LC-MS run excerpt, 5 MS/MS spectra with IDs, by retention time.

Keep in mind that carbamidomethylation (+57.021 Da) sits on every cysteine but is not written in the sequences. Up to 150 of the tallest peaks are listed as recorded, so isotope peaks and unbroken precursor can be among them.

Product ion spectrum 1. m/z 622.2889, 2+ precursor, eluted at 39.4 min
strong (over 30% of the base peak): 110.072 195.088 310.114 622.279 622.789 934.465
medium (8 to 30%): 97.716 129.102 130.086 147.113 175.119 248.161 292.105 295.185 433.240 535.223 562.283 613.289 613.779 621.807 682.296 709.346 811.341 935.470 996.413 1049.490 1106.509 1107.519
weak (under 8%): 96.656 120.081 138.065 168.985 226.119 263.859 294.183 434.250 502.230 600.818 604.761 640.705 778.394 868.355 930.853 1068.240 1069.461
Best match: HGDPQFEGQTK [0.99]
Mods: none
What each peak is: 110.07 (imm(H)), 120.08 (imm(F)), 129.10 (y_1-H2O+), 130.09 (y_1-NH3+), 147.11 (y_1+), 195.09 (b_2+), 226.12 (int(PQ)), 248.16 (y_2+), 292.11 (b_3-H2O+), 310.11 (b_3+), 433.24 (y_4+), 502.23 (int(PQFE)), 535.22 (b_5+), 562.28 (y_5+), 613.29 (p-H2O++), 613.78 (p-NH3++), 682.30 (b_6+), 709.35 (y_6+), 811.34 (b_7+), 868.36 (b_8+), 934.47 (y_8+), 935.47 (y_8+ isotope), 996.41 (b_9+), 1049.49 (y_9+), 1106.51 (y_10+), 1107.52 (y_10+ isotope)

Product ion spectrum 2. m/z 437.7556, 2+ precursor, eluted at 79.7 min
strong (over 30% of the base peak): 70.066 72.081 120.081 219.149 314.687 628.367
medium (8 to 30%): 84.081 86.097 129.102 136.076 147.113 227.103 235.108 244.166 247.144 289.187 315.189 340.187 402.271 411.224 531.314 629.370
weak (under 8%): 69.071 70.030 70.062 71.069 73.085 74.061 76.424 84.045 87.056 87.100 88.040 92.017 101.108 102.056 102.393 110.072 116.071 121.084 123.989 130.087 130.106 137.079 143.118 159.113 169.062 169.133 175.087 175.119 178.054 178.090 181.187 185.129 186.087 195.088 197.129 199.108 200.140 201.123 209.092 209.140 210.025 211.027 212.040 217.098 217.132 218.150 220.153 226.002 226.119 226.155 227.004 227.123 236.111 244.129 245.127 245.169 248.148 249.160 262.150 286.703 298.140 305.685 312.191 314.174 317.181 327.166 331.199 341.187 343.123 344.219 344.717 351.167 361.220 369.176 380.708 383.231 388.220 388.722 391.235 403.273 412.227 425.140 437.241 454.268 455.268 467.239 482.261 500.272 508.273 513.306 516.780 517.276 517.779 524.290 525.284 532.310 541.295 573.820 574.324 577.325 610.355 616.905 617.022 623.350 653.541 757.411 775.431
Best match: VFPELAAK [0.99]
Mods: none
What each peak is: 70.07 (imm(P)), 71.07 (imm(P) isotope), 72.08 (imm(V)), 73.09 (imm(V) isotope), 84.05 (imm(E-H2O)), 84.08 (imm(K-NH3)), 86.10 (imm(L/I)), 87.10 (imm(L/I) isotope), 101.11 (imm(K)), 102.06 (imm(E)), 120.08 (imm(F)), 121.08 (imm(F) isotope), 129.10 (y_1-H2O+), 130.09 (y_1-NH3+), 130.11 (y_1-H2O+ isotope), 147.11 (y_1+), 185.13 (int(LA)), 199.11 (int(PE-CO)), 200.14 (y_2-H2O+), 201.12 (y_2-NH3+), 209.09 (int(PE-H2O)), 217.13 (int(FP-CO)), 218.15 (y_2+), 219.15 (a_2+), 220.15 (a_2+ isotope), 227.10 (int(PE)), 245.13 (int(FP)), 247.14 (b_2+), 248.15 (b_2+ isotope), 289.19 (y_3+), 305.69 (y_6-H2O++), 314.17 (int(ELA)), 314.69 (y_6++), 315.19 (y_6++ isotope), 340.19 (int(PEL)), 341.19 (int(PEL) isotope), 388.22 (y_7++), 388.72 (y_7++ isotope), 402.27 (y_4+), 403.27 (y_4+ isotope), 411.22 (int(PELA)), 412.23 (int(PELA) isotope), 482.26 (int(PELAA)), 513.31 (y_5-H2O+), 531.31 (y_5+), 610.36 (y_6-H2O+), 628.37 (y_6+), 629.37 (y_6+ isotope), 775.43 (y_7+)

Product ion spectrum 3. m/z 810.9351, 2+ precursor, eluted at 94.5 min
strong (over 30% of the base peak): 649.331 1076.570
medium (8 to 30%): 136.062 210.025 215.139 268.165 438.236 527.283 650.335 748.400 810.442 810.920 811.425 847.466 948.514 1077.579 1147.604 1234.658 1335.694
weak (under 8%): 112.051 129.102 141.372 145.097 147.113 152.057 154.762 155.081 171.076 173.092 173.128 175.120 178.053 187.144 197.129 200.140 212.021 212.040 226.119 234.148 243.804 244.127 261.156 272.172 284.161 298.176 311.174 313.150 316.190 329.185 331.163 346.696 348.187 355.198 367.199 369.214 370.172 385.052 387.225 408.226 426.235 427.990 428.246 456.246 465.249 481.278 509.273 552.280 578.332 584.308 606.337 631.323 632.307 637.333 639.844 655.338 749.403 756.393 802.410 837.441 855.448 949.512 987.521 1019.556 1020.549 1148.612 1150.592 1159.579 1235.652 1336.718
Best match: ATLTSAGATVVPSGFNK [0.99]
Mods: none
What each peak is: 129.10 (y_1-H2O+), 145.10 (a_2+), 147.11 (y_1+), 155.08 (b_2-H2O+), 173.09 (b_2+), 187.14 (int(TL-CO)), 197.13 (int(VP)), 215.14 (int(TL)), 244.13 (y_2-NH3+), 261.16 (y_2+), 268.17 (b_3-H2O+), 284.16 (int(VPS)), 298.18 (int(TLT-H2O)), 316.19 (int(TLT)), 329.19 (int(GATV)), 369.21 (b_4-H2O+), 387.23 (b_4+), 408.23 (y_3+), 456.25 (b_5-H2O+), 465.25 (y_4+), 527.28 (b_6-H2O+), 552.28 (y_5+), 584.31 (b_7-H2O+), 631.32 (y_6-H2O+), 632.31 (y_6-NH3+), 649.33 (y_6+), 650.34 (y_6+ isotope), 655.34 (b_8-H2O+), 748.40 (y_7+), 749.40 (y_7+ isotope), 756.39 (b_9-H2O+), 847.47 (y_8+), 855.45 (b_10-H2O+), 948.51 (y_9+), 949.51 (y_9+ isotope), 1019.56 (y_10+), 1076.57 (y_11+), 1077.58 (y_11+ isotope), 1147.60 (y_12+), 1148.61 (y_12+ isotope), 1234.66 (y_13+), 1235.65 (y_13+ isotope), 1335.69 (y_14+)

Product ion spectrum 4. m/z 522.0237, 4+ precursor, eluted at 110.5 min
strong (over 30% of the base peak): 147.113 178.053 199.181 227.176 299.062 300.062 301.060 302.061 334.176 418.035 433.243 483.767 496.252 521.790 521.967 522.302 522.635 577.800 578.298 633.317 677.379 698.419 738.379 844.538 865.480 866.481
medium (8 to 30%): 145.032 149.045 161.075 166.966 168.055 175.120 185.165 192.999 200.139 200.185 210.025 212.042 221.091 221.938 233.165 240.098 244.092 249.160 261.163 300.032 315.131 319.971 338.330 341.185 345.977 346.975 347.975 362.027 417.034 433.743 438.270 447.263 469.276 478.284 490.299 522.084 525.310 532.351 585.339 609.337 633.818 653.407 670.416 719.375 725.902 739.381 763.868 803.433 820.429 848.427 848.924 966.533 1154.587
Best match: ILYGLNEQGMTPDKSYKK [0.99]
Mods: none
What each peak is: 147.11 (y_1+), 199.18 (a_2+), 200.19 (a_2+ isotope), 227.18 (b_2+), 315.13 (int(EQG)), 334.18 (int(LYG)), 341.19 (int(PDK)), 433.24 (y_7++), 433.74 (y_7++ isotope), 438.27 (y_3+), 447.26 (b_4+), 483.77 (y_8++), 525.31 (y_4+), 577.80 (y_10++), 578.30 (y_10++ isotope), 633.32 (y_11-NH3++), 633.82 (y_11-NH3++ isotope), 653.41 (y_5+), 719.38 (int(PDKSYK)), 803.43 (b_7+), 848.43 (y_15++), 848.92 (y_15++ isotope), 865.48 (y_7+), 866.48 (y_7+ isotope), 966.53 (y_8+), 1154.59 (y_10+)

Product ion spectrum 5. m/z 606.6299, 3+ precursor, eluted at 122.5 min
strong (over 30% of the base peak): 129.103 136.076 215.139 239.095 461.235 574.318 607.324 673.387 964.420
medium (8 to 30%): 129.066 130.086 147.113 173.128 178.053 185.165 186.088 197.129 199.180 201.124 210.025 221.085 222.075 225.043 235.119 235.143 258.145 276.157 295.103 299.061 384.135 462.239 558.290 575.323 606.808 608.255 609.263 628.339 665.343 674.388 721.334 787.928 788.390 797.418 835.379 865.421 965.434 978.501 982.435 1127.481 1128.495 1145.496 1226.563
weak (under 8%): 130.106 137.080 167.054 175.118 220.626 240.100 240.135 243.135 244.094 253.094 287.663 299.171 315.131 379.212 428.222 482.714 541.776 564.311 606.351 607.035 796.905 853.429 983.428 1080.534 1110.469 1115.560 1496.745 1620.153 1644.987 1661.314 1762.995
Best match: EIMDHLNEYVIGQEK [0.99]
Mods: none
What each peak is: 129.10 (y_1-H2O+), 130.09 (y_1-NH3+), 130.11 (y_1-H2O+ isotope), 136.08 (imm(Y)), 137.08 (imm(Y) isotope), 147.11 (y_1+), 186.09 (int(GQ)), 215.14 (a_2+), 243.14 (b_2+), 244.09 (int(NE)), 253.09 (int(DH)), 258.15 (y_2-H2O+), 276.16 (y_2+), 287.66 (y_5++), 299.17 (int(IGQ)), 315.13 (int(GQE)), 384.14 (int(MDH)), 461.24 (y_4+), 462.24 (y_4+ isotope), 482.71 (b_8-H2O++), 574.32 (y_5+), 575.32 (y_5+ isotope), 608.26 (b_5-H2O+), 609.26 (b_5-H2O+ isotope), 665.34 (y_11++), 673.39 (y_6+), 674.39 (y_6+ isotope), 721.33 (b_6-H2O+), 788.39 (y_13++), 835.38 (b_7-H2O+), 964.42 (b_8-H2O+), 982.44 (b_8+), 1127.48 (b_9-H2O+), 1145.50 (b_9+), 1226.56 (b_10-H2O+)

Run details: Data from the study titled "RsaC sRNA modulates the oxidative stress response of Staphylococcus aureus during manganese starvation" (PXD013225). In terms of species, the sample is from Staphylococcus aureus. The peptides result from digestion with trypsin.